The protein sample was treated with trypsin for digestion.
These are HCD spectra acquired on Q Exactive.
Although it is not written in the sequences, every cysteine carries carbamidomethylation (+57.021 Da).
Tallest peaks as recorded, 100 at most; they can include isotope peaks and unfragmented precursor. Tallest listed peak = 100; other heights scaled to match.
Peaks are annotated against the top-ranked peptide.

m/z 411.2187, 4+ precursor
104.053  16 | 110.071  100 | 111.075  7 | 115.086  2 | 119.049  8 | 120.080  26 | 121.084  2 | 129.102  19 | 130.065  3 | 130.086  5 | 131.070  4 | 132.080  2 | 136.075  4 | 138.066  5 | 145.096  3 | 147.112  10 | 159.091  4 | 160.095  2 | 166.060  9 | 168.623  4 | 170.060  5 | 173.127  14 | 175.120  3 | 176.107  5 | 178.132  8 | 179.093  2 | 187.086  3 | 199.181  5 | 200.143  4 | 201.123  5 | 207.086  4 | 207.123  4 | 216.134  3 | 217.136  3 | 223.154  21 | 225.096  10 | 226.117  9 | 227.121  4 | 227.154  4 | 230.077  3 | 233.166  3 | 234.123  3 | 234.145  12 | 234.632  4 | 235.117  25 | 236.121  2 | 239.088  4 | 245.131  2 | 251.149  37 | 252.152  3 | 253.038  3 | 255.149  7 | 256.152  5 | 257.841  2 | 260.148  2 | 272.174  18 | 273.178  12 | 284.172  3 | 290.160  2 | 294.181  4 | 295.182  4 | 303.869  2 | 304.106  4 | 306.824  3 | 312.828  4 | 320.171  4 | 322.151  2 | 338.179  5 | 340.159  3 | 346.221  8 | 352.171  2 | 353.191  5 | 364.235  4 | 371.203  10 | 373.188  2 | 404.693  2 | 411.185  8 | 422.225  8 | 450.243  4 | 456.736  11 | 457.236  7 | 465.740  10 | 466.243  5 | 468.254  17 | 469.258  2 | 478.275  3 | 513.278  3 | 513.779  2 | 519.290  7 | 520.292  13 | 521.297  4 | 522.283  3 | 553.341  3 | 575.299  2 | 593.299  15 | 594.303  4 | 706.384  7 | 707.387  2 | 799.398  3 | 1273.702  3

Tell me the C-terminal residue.
That is lysine (K).

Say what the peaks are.
147.112 y1 +K; 234.145 y2 +S; 371.203 y3 +H; 468.254 y4 +P; 234.632 y4++; 799.398 y7 +ALM[Oxidation]; 312.828 y8+++ +H; 251.149 b2 +HL; 364.235 b3 +I; 478.275 b4 +N; 593.299 b5 +D; 706.384 b6 +L; 422.225 b7++ +H; 129.102 y1-H2O; 130.086 y1-NH3; 216.134 y2-H2O; 353.191 y3-H2O; 450.243 y4-H2O; 226.117 y4-NH3++; 346.221 b3-H2O; 575.299 b5-H2O; 223.154 a2; 207.086 int(HS-H2O); 207.123 int(PH-CO); 225.096 int(HS); 230.077 int(ND); 235.117 int(PH); 322.151 int(PHS); 104.053 imm(M); 110.071 imm(H); 111.075 imm(H) 13C; 236.121 int(PH) 13C; 252.152 b2 13C; 469.258 y4 13C; 594.303 b5 13C; 707.387 b6 13C

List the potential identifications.
HLINDLHALM[Oxidation]PHSK
Match probability: 0.99
Other contenders: none

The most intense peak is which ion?
At m/z 110.071: imm(H), corresponding to the immonium ion of histidine.